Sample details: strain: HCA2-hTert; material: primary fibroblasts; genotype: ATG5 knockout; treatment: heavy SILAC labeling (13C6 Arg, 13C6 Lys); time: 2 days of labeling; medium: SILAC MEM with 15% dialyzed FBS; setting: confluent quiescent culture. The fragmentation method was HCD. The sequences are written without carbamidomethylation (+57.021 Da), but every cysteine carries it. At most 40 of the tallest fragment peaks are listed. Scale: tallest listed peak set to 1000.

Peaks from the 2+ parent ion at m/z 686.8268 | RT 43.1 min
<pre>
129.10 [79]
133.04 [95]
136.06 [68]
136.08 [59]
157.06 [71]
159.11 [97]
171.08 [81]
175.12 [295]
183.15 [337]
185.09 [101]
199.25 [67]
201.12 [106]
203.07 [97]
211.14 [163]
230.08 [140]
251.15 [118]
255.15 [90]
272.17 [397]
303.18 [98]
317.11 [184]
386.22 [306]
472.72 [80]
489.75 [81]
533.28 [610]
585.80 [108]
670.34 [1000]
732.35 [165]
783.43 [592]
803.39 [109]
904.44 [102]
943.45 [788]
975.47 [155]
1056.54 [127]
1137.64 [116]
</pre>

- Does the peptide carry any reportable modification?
  Yes. On the peptide: deamidation on N2.

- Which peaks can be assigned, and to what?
  y1 +R (175.12), y2 +P (272.17), y3 +N (386.22), y4 +F (533.28), y5 +H (670.34), y6 +L (783.43), y7 +C (943.45), y8 +L (1056.54), y9^2+ +N (585.80), b2 +SN(+0.98) (203.07), b3 +N (317.11), y2-NH3 (255.15), internal N(+0.98)N (230.08), internal LH (251.15), Imm-C(cam) (133.04)

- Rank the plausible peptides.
  SN(+0.98)NLCLHFNPR
Chance of being right: 99%

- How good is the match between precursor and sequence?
  Against the calculated m/z of 686.8250, the error is +2.7 ppm.